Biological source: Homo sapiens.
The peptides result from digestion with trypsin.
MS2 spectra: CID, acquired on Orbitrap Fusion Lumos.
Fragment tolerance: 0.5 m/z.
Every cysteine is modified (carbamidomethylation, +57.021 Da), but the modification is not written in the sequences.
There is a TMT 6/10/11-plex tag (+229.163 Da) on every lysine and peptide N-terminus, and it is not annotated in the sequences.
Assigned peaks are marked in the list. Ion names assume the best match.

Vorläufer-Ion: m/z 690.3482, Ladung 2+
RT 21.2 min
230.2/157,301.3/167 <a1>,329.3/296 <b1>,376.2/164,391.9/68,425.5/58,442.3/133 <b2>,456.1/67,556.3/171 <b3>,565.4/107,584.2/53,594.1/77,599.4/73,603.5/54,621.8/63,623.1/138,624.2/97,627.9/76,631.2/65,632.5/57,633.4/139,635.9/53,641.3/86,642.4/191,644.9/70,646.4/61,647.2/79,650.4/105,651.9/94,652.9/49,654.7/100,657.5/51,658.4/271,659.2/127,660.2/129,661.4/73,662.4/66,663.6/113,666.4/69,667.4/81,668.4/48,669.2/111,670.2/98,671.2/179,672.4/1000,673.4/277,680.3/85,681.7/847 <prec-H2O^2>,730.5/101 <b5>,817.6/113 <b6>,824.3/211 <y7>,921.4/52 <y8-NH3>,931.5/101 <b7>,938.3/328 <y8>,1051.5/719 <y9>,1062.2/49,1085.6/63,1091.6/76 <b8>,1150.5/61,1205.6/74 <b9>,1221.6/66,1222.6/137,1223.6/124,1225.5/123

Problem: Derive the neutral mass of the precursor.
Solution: A neutral mass of 1378.682 Da follows from (m/z − 1.00728) × 2.

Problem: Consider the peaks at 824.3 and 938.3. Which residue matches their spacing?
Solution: Gap of 114.0 observed, consistent with residue mass 114.0 for asparagine (N).

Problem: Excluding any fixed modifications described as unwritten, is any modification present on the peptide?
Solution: The answer is no.

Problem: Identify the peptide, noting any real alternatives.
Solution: VINSSSNCNR
Certainty: secure

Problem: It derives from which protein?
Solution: ER degradation-enhancing alpha-mannosidase-like protein 1 (EDEM1, Q92611), residues 622 to 631.